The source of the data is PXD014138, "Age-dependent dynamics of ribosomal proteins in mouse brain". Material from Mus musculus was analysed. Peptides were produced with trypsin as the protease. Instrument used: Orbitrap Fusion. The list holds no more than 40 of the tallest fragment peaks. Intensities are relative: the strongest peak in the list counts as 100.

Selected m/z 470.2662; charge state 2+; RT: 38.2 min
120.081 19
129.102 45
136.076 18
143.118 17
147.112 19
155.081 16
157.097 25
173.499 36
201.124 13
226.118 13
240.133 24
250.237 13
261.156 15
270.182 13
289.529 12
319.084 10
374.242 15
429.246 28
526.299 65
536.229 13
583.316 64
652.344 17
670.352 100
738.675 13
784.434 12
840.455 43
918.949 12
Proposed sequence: VGLSGPPGAGK, probability 0.99
Formula: C41H70N12O13; Backbone bonds with an ion: 7 of 10; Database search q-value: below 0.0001; Precursor neutral mass: 938.518 Da; Order not shown by the fragments: P7-G10
Annotated peaks:
y8	670.352
y6	526.299
y7	583.316
a2	129.102
y10	840.455
y5	429.246
b2	157.097
y1	147.112
y8-H2O	652.344
int(GP)	155.081
b3	270.182
int(LS)	201.124
int(PGA)	226.118